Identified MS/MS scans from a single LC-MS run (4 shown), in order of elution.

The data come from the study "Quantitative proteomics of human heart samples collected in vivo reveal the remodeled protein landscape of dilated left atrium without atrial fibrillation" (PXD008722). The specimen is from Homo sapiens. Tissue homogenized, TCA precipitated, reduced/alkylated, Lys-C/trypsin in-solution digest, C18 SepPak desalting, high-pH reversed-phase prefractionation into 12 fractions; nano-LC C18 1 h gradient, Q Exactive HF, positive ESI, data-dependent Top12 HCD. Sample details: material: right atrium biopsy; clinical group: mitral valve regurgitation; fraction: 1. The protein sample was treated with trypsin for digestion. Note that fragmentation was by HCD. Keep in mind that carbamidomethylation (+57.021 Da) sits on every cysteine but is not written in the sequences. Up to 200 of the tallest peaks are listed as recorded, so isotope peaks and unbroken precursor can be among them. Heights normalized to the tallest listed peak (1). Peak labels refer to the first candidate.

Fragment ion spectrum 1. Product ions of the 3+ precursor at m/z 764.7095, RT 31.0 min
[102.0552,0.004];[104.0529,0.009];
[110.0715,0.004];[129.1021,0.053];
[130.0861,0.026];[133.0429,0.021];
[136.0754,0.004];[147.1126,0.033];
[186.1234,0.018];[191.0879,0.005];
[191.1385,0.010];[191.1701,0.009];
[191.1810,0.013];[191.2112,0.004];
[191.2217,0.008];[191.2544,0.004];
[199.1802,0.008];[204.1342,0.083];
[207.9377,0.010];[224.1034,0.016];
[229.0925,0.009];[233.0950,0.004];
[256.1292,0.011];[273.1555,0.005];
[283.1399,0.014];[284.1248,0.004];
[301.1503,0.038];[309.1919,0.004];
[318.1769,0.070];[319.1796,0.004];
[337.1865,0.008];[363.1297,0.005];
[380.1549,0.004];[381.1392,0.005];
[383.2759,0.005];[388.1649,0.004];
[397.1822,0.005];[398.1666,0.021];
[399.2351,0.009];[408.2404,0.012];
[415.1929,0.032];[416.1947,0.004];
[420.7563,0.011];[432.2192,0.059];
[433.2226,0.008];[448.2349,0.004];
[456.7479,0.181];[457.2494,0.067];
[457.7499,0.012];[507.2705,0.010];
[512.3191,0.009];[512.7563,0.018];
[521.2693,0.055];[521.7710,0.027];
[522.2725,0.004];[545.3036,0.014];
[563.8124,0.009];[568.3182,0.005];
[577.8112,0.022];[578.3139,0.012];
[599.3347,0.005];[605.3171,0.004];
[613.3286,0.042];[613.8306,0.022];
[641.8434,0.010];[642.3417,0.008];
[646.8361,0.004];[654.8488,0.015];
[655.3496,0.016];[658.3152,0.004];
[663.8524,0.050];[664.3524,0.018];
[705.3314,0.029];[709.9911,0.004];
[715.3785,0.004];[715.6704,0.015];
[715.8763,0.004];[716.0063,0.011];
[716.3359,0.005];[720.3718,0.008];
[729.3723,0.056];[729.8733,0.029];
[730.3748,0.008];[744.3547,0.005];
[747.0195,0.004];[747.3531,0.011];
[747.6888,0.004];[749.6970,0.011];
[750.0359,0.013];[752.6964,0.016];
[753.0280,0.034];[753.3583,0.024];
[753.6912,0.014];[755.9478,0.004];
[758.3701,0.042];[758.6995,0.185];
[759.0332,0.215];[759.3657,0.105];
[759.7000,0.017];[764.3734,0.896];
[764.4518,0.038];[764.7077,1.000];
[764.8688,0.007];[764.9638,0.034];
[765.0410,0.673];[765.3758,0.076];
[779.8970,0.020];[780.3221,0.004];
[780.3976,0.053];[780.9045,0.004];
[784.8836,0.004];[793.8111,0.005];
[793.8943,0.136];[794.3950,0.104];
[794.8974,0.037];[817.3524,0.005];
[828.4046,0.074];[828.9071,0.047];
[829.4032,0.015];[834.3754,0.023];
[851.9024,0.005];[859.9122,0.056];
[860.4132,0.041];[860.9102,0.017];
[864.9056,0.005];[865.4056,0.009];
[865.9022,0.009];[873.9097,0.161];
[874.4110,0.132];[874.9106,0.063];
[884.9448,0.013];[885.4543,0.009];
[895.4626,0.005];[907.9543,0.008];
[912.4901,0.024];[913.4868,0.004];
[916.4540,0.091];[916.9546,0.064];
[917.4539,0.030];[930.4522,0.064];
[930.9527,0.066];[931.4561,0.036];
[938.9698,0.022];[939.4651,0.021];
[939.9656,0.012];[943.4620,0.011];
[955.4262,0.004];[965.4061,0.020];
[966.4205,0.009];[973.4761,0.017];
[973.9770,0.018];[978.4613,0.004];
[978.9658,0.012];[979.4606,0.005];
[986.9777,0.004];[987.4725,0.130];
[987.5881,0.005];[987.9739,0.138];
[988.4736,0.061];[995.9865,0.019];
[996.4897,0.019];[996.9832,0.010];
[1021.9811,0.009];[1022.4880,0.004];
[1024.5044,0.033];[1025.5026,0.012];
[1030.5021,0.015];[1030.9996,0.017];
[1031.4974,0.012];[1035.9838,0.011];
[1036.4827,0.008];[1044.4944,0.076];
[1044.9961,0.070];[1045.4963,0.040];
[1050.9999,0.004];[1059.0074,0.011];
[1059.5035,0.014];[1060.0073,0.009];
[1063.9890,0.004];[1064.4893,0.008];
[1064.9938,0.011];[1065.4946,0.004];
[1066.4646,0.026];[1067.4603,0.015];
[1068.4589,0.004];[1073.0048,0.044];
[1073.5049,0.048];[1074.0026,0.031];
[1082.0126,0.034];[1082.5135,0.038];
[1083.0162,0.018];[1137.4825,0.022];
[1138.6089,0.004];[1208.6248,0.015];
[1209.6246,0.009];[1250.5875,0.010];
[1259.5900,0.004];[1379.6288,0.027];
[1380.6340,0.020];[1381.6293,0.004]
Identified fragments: y1 (147.1126) | y2 (204.1342) | y3 (318.1769) | y4 (432.2192) | y5 (545.3036) | y5(2+) (273.1555) | y6 (705.3314) | y7 (834.3754) | y9 (1066.4646) | y11 (1250.5875) | y12 (1379.6288) | b3 (383.2759) | b4 (512.3191) | b6(2+) (399.2351) | b7 (912.4901) | b7(2+) (456.7479) | b8(2+) (521.2693) | b9(2+) (577.8112) | b10(2+) (613.3286) | b11(2+) (663.8524) | b12(2+) (729.3723) | b13(2+) (793.8943) | b14(2+) (873.9097) | b15(2+) (930.4522) | b16(2+) (987.4725) | b17(2+) (1044.4944) | b18(2+) (1073.0048) | y1-H2O (129.1021) | y1-NH3 (130.0861) | y2-H2O (186.1234) | y3-NH3 (301.1503) | y4-NH3 (415.1929) | y7-NH3 (817.3524) | b7-NH3 (895.4626) | b7-NH3(2+) (448.2349) | b8-NH3 (1024.5044) | b8-NH3(2+) (512.7563) | b10-NH3 (1208.6248) | b11-H2O(2+) (654.8488) | b12-H2O(2+) (720.3718) | b13-H2O(2+) (784.8836) | b14-H2O(2+) (864.9056) | b16-H2O(2+) (978.4613) | b16-NH3(2+) (978.9658) | b17-NH3(2+) (1035.9838) | b18-NH3(2+) (1064.4893) | a2 (199.1802) | precursor-H2O(3+) (758.3701) | precursor-NH3(3+) (758.6995) | precursor(3+) (764.3734) | internal NN (229.0925) | internal TM (233.0950) | internal CIN (388.1649) | Imm-E (102.0552) | Imm-M (104.0529) | Imm-C(cam) (133.0429) | y3 M+1 (319.1796) | y4-NH3 M+1 (416.1947) | y4 M+1 (433.2226) | b7(2+) M+1 (457.2494) | b7(2+) M+2 (457.7499) | b8(2+) M+1 (521.7710) | b8(2+) M+2 (522.2725) | b9(2+) M+1 (578.3139) | b10(2+) M+1 (613.8306) | b11-H2O(2+) M+1 (655.3496) | b11(2+) M+1 (664.3524) | b12(2+) M+1 (729.8733) | b12(2+) M+2 (730.3748) | precursor-NH3(3+) M+1 (759.0332) | precursor-NH3(3+) M+2 (759.3657) | precursor-NH3(3+) M+3 (759.7000) | precursor(3+) M+1 (764.7077) | precursor(3+) M+2 (765.0410) | precursor(3+) M+3 (765.3758) | b13(2+) M+1 (794.3950) | b13(2+) M+2 (794.8974) | b14-H2O(2+) M+1 (865.4056) | b14-H2O(2+) M+2 (865.9022) | b14(2+) M+1 (874.4110) | b14(2+) M+2 (874.9106) | b7 M+1 (913.4868) | b15(2+) M+1 (930.9527) | b15(2+) M+2 (931.4561) | b16-NH3(2+) M+1 (979.4606) | b16(2+) M+1 (987.9739) | b16(2+) M+2 (988.4736) | b8-NH3 M+1 (1025.5026) | b17-NH3(2+) M+1 (1036.4827) | b17(2+) M+1 (1044.9961) | b17(2+) M+2 (1045.4963) | b18-NH3(2+) M+1 (1064.9938) | b18-NH3(2+) M+2 (1065.4946) | y9 M+1 (1067.4603) | y9 M+2 (1068.4589) | b18(2+) M+1 (1073.5049) | b18(2+) M+2 (1074.0026) | b10-NH3 M+1 (1209.6246) | y12 M+1 (1380.6340) | y12 M+2 (1381.6293)
Rank 1: IIREREDEIATMECINNGK selected as M+1
Confidence: secure
Chemical formula: C93H159N29O34S2
Source protein: 4-trimethylaminobutyraldehyde dehydrogenase (ALDH9A1, P49189)
Stretches of unproven order: I1-R3, R5-E6

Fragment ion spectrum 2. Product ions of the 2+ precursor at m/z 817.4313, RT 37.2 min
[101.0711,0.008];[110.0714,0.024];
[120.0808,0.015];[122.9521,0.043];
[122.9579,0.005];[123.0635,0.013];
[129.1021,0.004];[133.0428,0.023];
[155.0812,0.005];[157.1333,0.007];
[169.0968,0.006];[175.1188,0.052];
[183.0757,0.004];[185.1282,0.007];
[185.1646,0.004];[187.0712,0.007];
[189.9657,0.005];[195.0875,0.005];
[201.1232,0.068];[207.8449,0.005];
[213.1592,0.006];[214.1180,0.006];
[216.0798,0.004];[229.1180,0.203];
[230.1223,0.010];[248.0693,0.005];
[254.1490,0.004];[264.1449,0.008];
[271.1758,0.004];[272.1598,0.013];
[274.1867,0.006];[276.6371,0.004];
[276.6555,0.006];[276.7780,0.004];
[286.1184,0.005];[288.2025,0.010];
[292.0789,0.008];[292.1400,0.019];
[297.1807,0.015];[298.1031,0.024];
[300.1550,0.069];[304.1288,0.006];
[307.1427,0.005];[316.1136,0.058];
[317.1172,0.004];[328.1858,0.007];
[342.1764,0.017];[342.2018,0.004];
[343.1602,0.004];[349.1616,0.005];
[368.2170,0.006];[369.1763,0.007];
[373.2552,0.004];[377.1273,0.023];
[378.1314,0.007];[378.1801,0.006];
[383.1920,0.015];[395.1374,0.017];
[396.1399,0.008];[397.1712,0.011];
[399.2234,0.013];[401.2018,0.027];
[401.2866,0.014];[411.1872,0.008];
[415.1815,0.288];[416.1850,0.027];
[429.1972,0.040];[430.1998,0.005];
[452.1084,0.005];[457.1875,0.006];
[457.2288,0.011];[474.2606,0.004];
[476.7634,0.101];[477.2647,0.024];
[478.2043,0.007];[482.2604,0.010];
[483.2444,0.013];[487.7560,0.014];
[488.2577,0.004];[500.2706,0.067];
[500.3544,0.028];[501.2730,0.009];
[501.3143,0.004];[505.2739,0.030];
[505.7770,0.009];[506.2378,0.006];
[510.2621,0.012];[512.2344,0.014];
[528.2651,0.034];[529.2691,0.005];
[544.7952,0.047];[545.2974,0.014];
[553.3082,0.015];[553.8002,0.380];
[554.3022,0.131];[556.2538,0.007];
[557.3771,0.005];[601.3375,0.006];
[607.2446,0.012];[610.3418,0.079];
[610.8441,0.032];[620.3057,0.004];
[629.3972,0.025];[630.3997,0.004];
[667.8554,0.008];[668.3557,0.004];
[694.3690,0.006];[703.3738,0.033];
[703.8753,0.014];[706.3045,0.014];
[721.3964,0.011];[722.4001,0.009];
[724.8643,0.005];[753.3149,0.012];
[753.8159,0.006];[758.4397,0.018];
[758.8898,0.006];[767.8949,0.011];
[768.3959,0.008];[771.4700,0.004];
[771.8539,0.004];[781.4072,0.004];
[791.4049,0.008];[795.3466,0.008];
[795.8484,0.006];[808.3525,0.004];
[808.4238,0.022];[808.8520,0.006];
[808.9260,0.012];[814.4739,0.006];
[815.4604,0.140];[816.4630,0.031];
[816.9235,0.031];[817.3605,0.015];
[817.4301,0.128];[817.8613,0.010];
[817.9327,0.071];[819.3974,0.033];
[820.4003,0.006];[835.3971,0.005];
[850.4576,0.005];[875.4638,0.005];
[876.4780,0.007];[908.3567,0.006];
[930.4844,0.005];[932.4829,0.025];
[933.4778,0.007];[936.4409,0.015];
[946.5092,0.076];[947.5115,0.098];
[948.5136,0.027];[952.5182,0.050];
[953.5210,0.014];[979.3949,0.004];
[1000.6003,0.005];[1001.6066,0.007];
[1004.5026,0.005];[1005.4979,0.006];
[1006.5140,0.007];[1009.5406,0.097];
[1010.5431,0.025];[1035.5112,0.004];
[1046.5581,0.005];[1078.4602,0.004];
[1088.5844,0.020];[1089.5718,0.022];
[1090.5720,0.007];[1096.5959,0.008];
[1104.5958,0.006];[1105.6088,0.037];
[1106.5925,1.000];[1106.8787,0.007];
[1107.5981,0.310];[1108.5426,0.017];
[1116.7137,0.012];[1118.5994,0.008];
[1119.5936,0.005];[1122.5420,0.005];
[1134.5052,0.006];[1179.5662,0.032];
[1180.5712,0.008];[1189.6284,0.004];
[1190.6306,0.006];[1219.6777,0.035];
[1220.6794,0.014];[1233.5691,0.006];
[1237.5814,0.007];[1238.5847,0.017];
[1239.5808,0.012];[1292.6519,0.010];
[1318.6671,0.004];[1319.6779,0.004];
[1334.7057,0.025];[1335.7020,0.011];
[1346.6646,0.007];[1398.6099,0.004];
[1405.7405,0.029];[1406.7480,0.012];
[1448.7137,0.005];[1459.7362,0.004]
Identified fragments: y1 (175.1188) | y2 (288.2025) | y3 (401.2866) | y4 (500.3544) | y5 (629.3972) | y6 (758.4397) | y7 (815.4604) | y8 (952.5182) | y8(2+) (476.7634) | y9 (1009.5406) | y9(2+) (505.2739) | y10 (1106.5925) | y10(2+) (553.8002) | y11 (1219.6777) | y11(2+) (610.3418) | y12 (1334.7057) | y12(2+) (667.8554) | y13 (1405.7405) | y13(2+) (703.3738) | y14(2+) (767.8949) | b2 (229.1180) | b3 (300.1550) | b4 (415.1815) | b5 (528.2651) | b8 (819.3974) | b11 (1134.5052) | b12 (1233.5691) | b13 (1346.6646) | b14 (1459.7362) | y2-NH3 (271.1758) | y10-H2O (1088.5844) | y10-NH3 (1089.5718) | y10-H2O(2+) (544.7952) | y11-H2O(2+) (601.3375) | y13-H2O(2+) (694.3690) | y14-H2O(2+) (758.8898) | b4-H2O (397.1712) | b8-H2O(2+) (401.2018) | a2 (201.1232) | a3 (272.1598) | a5 (500.2706) | a8 (791.4049) | a13 (1318.6671) | precursor-H2O(2+) (808.4238) | precursor(2+) (817.4301) | internal PG (155.0812) | internal VL-CO (185.1646) | internal AD (187.0712) | internal GH (195.0875) | internal VL (213.1592) | internal PGH (292.1400) | internal EAD-H2O (298.1031) | internal EAD (316.1136) | internal EVL (342.2018) | internal PGHG (349.1616) | internal DIPG (383.1920) | internal EADI (429.1972) | internal PGHGQ(deam) (478.2043) | internal PGHGQ(deam)E (607.2446) | Imm-H (110.0714) | b2 M+1 (230.1223) | internal EAD M+1 (317.1172) | b4 M+1 (416.1850) | internal EADI M+1 (430.1998) | y8(2+) M+1 (477.2647) | a5 M+1 (501.2730) | y9(2+) M+1 (505.7770) | b5 M+1 (529.2691) | y10-H2O(2+) M+1 (545.2974) | y10(2+) M+1 (554.3022) | y11(2+) M+1 (610.8441) | y5 M+1 (630.3997) | y12(2+) M+1 (668.3557) | y13(2+) M+1 (703.8753) | y14(2+) M+1 (768.3959) | precursor-H2O(2+) M+1 (808.9260) | y7 M+1 (816.4630) | precursor(2+) M+1 (817.9327) | b8 M+1 (820.4003) | y8 M+1 (953.5210) | y9 M+1 (1010.5431) | y10-NH3 M+1 (1090.5720) | y10 M+1 (1107.5981) | y11 M+1 (1220.6794) | a13 M+1 (1319.6779) | y12 M+1 (1335.7020) | y13 M+1 (1406.7480)
Rank 1: VEADIPGHGQ(deam)EVLIR
Confidence: secure
Chemical formula: C71H116N20O24
Source protein: Myoglobin (MB, P02144)
Stretches of unproven order: none

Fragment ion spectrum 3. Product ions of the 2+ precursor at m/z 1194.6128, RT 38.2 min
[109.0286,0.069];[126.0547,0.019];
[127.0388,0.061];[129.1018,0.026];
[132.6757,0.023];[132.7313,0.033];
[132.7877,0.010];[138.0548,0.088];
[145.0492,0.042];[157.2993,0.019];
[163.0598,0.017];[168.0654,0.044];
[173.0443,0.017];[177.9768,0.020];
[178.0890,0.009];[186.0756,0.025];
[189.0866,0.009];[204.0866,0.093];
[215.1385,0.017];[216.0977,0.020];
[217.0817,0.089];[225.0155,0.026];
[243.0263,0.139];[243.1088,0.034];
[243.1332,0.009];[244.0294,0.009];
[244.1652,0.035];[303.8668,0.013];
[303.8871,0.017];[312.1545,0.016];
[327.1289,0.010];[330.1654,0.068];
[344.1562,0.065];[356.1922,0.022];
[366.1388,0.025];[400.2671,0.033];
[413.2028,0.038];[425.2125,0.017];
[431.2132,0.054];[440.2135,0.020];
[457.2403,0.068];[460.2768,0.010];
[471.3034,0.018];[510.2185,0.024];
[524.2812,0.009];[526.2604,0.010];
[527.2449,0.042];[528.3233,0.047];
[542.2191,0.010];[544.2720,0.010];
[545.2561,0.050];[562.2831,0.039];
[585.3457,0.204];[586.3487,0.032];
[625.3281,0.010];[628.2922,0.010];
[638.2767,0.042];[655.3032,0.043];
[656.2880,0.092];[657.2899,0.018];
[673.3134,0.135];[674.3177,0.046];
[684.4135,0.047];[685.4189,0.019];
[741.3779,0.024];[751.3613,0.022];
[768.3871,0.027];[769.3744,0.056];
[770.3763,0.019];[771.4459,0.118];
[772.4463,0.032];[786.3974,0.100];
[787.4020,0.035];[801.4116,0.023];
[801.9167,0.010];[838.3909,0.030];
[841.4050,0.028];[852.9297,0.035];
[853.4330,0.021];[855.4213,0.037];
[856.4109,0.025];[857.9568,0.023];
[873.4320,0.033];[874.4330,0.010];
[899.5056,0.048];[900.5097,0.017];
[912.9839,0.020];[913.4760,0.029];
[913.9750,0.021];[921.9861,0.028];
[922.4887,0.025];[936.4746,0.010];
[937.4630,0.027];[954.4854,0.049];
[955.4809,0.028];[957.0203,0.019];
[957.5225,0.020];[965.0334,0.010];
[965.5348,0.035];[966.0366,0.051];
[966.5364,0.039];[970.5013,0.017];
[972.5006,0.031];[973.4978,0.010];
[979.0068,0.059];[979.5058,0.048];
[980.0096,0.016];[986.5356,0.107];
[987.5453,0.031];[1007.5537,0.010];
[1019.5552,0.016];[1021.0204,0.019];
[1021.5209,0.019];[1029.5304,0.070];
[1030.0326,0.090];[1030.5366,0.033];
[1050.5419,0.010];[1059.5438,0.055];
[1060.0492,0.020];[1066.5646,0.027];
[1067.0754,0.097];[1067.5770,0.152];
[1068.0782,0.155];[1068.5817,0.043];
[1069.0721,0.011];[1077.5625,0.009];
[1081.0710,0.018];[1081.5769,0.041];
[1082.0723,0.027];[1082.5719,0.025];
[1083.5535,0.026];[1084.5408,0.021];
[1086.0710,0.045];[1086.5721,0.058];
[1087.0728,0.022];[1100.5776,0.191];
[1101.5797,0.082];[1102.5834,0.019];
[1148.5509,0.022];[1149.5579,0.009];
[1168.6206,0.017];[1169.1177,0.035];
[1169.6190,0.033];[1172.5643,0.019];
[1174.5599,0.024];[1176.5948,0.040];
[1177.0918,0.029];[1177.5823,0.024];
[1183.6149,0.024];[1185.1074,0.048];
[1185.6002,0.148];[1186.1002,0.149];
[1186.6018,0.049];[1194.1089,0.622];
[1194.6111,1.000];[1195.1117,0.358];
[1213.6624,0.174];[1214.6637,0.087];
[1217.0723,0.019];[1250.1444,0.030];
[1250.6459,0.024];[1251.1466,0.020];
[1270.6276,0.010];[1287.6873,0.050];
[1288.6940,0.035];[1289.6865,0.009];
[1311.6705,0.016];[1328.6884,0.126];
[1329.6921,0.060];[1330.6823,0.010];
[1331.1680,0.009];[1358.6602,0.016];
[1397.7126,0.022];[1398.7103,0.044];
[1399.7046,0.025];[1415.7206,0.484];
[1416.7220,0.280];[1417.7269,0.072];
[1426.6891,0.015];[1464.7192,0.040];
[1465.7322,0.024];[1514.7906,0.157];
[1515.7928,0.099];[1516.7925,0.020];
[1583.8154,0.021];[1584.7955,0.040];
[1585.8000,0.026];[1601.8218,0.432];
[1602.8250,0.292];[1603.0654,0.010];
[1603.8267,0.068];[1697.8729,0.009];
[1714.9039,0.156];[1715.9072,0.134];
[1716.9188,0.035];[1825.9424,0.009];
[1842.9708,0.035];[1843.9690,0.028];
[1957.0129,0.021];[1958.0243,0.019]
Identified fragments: y2 (244.1652) | y3 (400.2671) | y4 (471.3034) | y5 (528.3233) | y6 (585.3457) | y7 (684.4135) | y8 (771.4459) | y9 (899.5056) | y10 (986.5356) | y11 (1100.5776) | y12 (1213.6624) | y13 (1328.6884) | y14 (1415.7206) | y15 (1514.7906) | y16 (1601.8218) | y16(2+) (801.4116) | y17 (1714.9039) | y17(2+) (857.9568) | y18 (1842.9708) | y18(2+) (921.9861) | y19 (1957.0129) | y19(2+) (979.0068) | y20(2+) (1029.5304) | y21(2+) (1086.0710) | b2 (217.0817) | b3 (330.1654) | b4 (431.2132) | b5 (545.2561) | b6 (673.3134) | b7 (786.3974) | b8 (873.4320) | b9 (972.5006) | b11 (1174.5599) | y1-H2O (129.1018) | y11-NH3 (1083.5535) | y13-NH3 (1311.6705) | y14-H2O (1397.7126) | y16-H2O (1583.8154) | y16-NH3 (1584.7955) | y17-NH3 (1697.8729) | y18-NH3 (1825.9424) | y18-H2O(2+) (912.9839) | y18-NH3(2+) (913.4760) | y19-NH3(2+) (970.5013) | y20-NH3(2+) (1021.0204) | y21-NH3(2+) (1077.5625) | b3-H2O (312.1545) | b4-H2O (413.2028) | b5-H2O (527.2449) | b6-H2O (655.3032) | b6-NH3 (656.2880) | b7-H2O (768.3871) | b7-NH3 (769.3744) | b8-H2O (855.4213) | b8-NH3 (856.4109) | b9-H2O (954.4854) | a2 (189.0866) | precursor-H2O(2+) (1185.1074) | precursor-NH3(2+) (1185.6002) | precursor(2+) (1194.1089) | internal IT (215.1385) | internal TN (216.0977) | internal NQ (243.1088) | internal EI (243.1332) | internal TNQ (344.1562) | internal NQL (356.1922) | internal ITNQ (457.2403) | y6 M+1 (586.3487) | b6-NH3 M+1 (657.2899) | b6 M+1 (674.3177) | y7 M+1 (685.4189) | b7-NH3 M+1 (770.3763) | y8 M+1 (772.4463) | b7 M+1 (787.4020) | y16(2+) M+1 (801.9167) | b8 M+1 (874.4330) | y9 M+1 (900.5097) | y18-NH3(2+) M+1 (913.9750) | y18(2+) M+1 (922.4887) | b9-H2O M+1 (955.4809) | b9 M+1 (973.4978) | y19(2+) M+1 (979.5058) | y19(2+) M+2 (980.0096) | y10 M+1 (987.5453) | y20-NH3(2+) M+1 (1021.5209) | y20(2+) M+1 (1030.0326) | y20(2+) M+2 (1030.5366) | y21(2+) M+1 (1086.5721) | y21(2+) M+2 (1087.0728) | y11 M+1 (1101.5797) | y11 M+2 (1102.5834) | precursor-NH3(2+) M+1 (1186.1002) | precursor-NH3(2+) M+2 (1186.6018) | precursor(2+) M+1 (1194.6111) | precursor(2+) M+2 (1195.1117) | y12 M+1 (1214.6637) | y13 M+1 (1329.6921) | y14-H2O M+1 (1398.7103) | y14-H2O M+2 (1399.7046) | y14 M+1 (1416.7220) | y14 M+2 (1417.7269) | y15 M+1 (1515.7928) | y15 M+2 (1516.7925) | y16-NH3 M+1 (1585.8000) | y16 M+1 (1602.8250) | y16 M+2 (1603.8267) | y17 M+1 (1715.9072) | y17 M+2 (1716.9188) | y18 M+1 (1843.9690) | y19 M+1 (1958.0243)
Rank 1: SEITNQLSVSDINSQSVGGARPK selected as M+1
Confidence: secure
Chemical formula: C98H167N31O38
Source protein: Zinc finger FYVE domain-containing protein 16 (ZFYVE16, Q7Z3T8)
Stretches of unproven order: S1-E2, P22-K23

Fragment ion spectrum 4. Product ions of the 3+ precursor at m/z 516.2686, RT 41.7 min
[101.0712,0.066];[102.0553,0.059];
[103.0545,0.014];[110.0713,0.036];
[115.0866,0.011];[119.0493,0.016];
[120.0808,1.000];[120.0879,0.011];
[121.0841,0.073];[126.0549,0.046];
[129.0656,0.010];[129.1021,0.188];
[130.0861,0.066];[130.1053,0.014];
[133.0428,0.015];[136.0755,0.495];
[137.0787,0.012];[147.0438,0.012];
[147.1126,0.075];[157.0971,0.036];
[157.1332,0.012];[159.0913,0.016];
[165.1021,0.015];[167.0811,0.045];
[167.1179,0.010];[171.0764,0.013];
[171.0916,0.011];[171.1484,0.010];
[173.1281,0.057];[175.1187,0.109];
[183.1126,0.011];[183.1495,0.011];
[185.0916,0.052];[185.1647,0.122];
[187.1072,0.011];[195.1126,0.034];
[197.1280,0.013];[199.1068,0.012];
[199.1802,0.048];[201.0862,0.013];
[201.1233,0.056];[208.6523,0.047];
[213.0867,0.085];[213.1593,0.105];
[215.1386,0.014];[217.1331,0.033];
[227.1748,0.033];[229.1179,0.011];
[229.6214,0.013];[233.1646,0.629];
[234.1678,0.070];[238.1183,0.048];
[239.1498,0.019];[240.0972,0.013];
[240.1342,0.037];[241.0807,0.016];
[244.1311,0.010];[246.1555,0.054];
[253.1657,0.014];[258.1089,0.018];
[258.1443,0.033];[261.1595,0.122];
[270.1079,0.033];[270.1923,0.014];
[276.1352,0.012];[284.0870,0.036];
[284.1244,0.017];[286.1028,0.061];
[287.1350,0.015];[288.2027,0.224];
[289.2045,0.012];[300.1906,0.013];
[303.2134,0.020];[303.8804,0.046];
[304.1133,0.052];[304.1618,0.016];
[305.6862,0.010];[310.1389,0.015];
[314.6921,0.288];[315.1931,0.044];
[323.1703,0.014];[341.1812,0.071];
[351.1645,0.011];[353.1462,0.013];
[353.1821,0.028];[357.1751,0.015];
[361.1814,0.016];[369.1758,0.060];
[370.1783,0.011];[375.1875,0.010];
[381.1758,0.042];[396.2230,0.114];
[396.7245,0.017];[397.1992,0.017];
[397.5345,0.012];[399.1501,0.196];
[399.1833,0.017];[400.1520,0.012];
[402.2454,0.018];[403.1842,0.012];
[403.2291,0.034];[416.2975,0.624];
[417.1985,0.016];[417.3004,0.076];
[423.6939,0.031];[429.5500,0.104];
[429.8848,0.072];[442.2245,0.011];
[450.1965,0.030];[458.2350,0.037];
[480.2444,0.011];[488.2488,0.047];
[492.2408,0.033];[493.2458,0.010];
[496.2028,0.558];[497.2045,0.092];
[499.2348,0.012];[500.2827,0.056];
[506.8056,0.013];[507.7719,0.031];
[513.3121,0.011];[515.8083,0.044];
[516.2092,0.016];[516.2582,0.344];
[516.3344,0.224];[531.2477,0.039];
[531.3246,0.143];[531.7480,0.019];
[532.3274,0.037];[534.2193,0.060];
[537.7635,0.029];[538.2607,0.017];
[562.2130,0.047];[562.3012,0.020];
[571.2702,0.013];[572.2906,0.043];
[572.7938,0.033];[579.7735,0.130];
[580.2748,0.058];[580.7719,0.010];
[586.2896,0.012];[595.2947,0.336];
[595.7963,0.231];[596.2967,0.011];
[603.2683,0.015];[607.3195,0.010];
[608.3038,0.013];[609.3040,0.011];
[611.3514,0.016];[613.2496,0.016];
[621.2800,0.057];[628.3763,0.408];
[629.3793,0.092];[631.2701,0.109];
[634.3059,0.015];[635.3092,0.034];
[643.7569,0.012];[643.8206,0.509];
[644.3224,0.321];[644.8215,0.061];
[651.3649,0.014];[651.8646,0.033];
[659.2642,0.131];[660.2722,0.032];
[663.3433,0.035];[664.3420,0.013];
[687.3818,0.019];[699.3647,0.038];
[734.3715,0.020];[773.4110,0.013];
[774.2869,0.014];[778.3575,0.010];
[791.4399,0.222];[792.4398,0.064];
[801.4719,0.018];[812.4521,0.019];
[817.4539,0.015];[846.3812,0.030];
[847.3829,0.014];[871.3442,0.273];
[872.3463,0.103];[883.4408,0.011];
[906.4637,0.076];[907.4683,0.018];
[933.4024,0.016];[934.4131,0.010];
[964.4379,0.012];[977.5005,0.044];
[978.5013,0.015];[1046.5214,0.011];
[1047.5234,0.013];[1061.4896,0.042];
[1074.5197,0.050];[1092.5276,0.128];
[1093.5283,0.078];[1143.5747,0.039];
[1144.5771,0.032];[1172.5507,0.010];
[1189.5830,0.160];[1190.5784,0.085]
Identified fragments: y1 (147.1126) | y2 (303.2134) | y3 (416.2975) | y3(2+) (208.6523) | y4 (531.3246) | y5 (628.3763) | y5(2+) (314.6921) | y6 (791.4399) | y6(2+) (396.2230) | y7 (906.4637) | y8 (977.5005) | y9 (1092.5276) | y10 (1189.5830) | y10(2+) (595.2947) | y10(3+) (397.1992) | y11(2+) (643.8206) | y11(3+) (429.5500) | b2 (261.1595) | y1-H2O (129.1021) | y1-NH3 (130.0861) | y4-H2O (513.3121) | y5-NH3 (611.3514) | y5-H2O(2+) (305.6862) | y9-H2O (1074.5197) | y9-H2O(2+) (537.7635) | y10-NH3 (1172.5507) | y10-H2O(2+) (586.2896) | y11-NH3(2+) (635.3092) | a2 (233.1646) | internal PP-CO (167.1179) | internal PS(fo)-CO (185.0916) | internal PP (195.1126) | internal DL-CO (201.1233) | internal PS(fo) (213.0867) | internal DL (229.1179) | internal LR (270.1923) | internal PS(fo)A (284.1244) | internal PPS(fo) (310.1389) | internal PPS(fo)A (381.1758) | internal PS(fo)AD (399.1501) | internal PPS(fo)AD (496.2028) | internal PS(fo)ADY (562.2130) | internal PPS(fo)ADY (659.2642) | Imm-F (120.0808) | Imm-Y (136.0755) | Imm-F M+1 (121.0841) | y1-H2O M+1 (130.1053) | Imm-Y M+1 (137.0787) | a2 M+1 (234.1678) | y5(2+) M+1 (315.1931) | y6(2+) M+1 (396.7245) | y10(3+) M+1 (397.5345) | internal PS(fo)AD M+1 (400.1520) | y3 M+1 (417.3004) | y11(3+) M+1 (429.8848) | internal PPS(fo)AD M+1 (497.2045) | y4 M+1 (532.3274) | y9-H2O(2+) M+1 (538.2607) | y10(2+) M+1 (595.7963) | y10(2+) M+2 (596.2967) | y5 M+1 (629.3793) | y11(2+) M+1 (644.3224) | y11(2+) M+2 (644.8215) | internal PPS(fo)ADY M+1 (660.2722) | y6 M+1 (792.4398) | y7 M+1 (907.4683) | y8 M+1 (978.5013) | y9 M+1 (1093.5283) | y10 M+1 (1190.5784)
Rank 1: LFPPS(fo)ADYPDLRK
Confidence: probable
Chemical formula: C72H107N17O21
Source protein: Creatine kinase S-type, mitochondrial (CKMT2, P17540)
Stretches of unproven order: L1-F2